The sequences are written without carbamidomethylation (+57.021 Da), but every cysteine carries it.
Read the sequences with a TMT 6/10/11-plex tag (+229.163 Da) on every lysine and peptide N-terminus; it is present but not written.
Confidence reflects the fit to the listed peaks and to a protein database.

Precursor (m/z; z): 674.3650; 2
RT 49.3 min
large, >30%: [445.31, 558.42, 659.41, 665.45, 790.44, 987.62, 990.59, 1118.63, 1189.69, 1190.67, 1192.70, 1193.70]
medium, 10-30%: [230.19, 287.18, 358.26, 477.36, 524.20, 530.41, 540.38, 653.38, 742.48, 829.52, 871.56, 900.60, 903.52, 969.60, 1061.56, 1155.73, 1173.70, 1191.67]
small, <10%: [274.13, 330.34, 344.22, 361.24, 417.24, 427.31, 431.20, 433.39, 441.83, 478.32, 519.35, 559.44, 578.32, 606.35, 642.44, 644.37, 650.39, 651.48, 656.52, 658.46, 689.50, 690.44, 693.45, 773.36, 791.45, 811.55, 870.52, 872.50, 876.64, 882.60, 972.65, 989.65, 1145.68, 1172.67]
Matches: {"GASLPSSASWR": "99%"}
Error: +0.7 ppm
Share of listed intensity explained: 59%
Protein: Speckle targeted PIP5K1A-regulated poly(A) polymerase (TUT1, Q9H6E5)
Organism: Homo sapiens
Neutral mass: 1346.715 Da
Stretches of unproven order: none
Matched peaks: y7 790.44, b4 558.42, prec-H2O²⁺ 665.45, b9 987.62, b3 445.31, y9 990.59, b8 900.60, a4 530.41, y8 903.52, b2 358.26, b9-H2O 969.60, b10 1173.70, y10 1061.56, b4-H2O 540.38, b7 829.52, b6 742.48, b10-H2O 1155.73, b1 287.18, a2 330.34, y2-NH3 344.22, y3-NH3 431.20, y7 isotope 791.45, a10 1145.68, b4 isotope 559.44, y7-NH3 773.36, b7-H2O 811.55, y2 361.24, b8-H2O 882.60, a3 417.24, y6 693.45, b3-H2O 427.31, y5 606.35, y4 519.35, y9-H2O 972.65

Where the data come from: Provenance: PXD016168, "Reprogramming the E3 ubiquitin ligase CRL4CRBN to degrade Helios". The origin of the sample is Homo sapiens. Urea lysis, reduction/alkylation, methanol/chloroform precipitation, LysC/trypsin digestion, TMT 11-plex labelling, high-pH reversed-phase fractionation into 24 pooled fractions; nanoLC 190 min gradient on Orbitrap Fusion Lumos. The sample: run type: fraction series; strain: Jurkat; material: cells; health: T-cell acute lymphoblastic leukemia cell line; time: 4 hours; tmt channels: vehicle (DMSO) x3, ALV1 1 µM, ALV2 1 µM; fraction: 11. Cleaved with trypsin. For these measurements the instrument was Orbitrap Fusion Lumos and fragmentation was done by CID. The fragment scans are low resolution (about ±0.5 m/z).